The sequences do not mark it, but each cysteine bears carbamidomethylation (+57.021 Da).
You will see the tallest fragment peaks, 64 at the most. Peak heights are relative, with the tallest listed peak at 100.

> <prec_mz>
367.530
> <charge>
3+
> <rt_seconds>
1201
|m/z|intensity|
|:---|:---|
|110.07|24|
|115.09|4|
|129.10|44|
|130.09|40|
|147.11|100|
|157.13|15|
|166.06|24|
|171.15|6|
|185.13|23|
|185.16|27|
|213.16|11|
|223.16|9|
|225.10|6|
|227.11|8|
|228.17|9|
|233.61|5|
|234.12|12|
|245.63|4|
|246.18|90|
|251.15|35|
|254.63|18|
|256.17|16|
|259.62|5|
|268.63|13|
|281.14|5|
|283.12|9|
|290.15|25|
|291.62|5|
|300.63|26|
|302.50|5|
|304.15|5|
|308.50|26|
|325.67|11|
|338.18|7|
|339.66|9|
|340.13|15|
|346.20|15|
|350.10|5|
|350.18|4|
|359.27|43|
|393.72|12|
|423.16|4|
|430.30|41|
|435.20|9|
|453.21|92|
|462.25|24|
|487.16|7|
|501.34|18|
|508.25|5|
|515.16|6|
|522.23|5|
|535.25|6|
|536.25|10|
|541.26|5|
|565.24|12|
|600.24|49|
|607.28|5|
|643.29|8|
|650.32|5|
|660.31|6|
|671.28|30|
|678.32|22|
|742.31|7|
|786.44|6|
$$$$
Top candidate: IHSDM(ox)AAIVK
Estimated probability: 99%
Also possible: none close
Mods: oxidation on M5 | Formula: C47H81N13O15S | Calculated mass: 1099.5696 Da | Cleavages seen: 8 of 9 | Source protein: Segment polarity protein dishevelled homolog DVL-3 (DVL3, Q92997) | Residues: 408-417 | Precursor neutral mass: 1099.568 Da
Fragment matches: y1 at 147.11, y2 at 246.18, y3 at 359.27, y4 at 430.30, y5 at 501.34, b2 at 251.15, b3 at 338.18, b4 at 453.21, b4++ at 227.11, b5 at 600.24, b5++ at 300.63, b6 at 671.28, b7 at 742.31, y1-H2O at 129.10, y1-NH3 at 130.09, y2-H2O at 228.17, y8-CH4SO at 786.44, b4-H2O at 435.20, b5-H2O++ at 291.62, b7-CH4SO at 678.32, a2 at 223.16, a6 at 643.29, prec-CH4SO+++ at 346.20, AI-CO internal at 157.13, AI internal at 185.13, IV-CO internal at 185.16, IV internal at 213.16, HS internal at 225.10, AAI internal at 256.17, HSD internal at 340.13, SDM(ox) internal at 350.10, HSDM(ox) internal at 487.16, imm(H) at 110.07

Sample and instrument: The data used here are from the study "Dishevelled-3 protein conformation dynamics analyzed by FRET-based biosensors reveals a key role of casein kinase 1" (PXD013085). Taxon: Homo sapiens. Sample details: strain: HEK293; material: immunoprecipitated FLAG-DVL3 gel band from cells; genotype: FLAG-DVL3 overexpression; extract: in-gel trypsin/chymotrypsin digest, unenriched; method: nanoLC-MS/MS DDA HCD, 65 min gradient. Peptides were produced with trypsin as the protease. How were the ions fragmented? By HCD.